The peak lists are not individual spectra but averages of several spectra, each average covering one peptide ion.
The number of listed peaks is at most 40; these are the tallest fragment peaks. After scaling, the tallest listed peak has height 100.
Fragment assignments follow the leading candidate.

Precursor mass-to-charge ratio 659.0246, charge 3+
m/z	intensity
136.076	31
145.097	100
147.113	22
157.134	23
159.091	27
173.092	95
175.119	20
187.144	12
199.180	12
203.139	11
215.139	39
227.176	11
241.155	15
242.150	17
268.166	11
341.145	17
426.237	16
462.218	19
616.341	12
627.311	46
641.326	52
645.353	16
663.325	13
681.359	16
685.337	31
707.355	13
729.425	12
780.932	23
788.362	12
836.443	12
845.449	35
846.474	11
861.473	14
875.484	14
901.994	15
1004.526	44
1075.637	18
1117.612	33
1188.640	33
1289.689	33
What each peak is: a2 at 145.097; y1 at 147.113; b2 at 173.092; int. LT-CO at 187.144; int. LT at 215.139; b3-H2O at 268.166; y4 at 462.218; y12++ at 645.353; y15++ at 780.932; y16-H2O++ at 836.443; y16++ at 845.449; y8 at 875.484; y17++ at 901.994; y9 at 1004.526; y10 at 1117.612; y11 at 1188.640; y12 at 1289.689
ID: TAIESALTALETALKGE[+14.0157]DK
P(correct): 0.50
Not ruled out: TAIESALTALETALKGED[+14.0157]K [0.45]

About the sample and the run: Sample species: Escherichia coli. How were the ions fragmented? By HCD.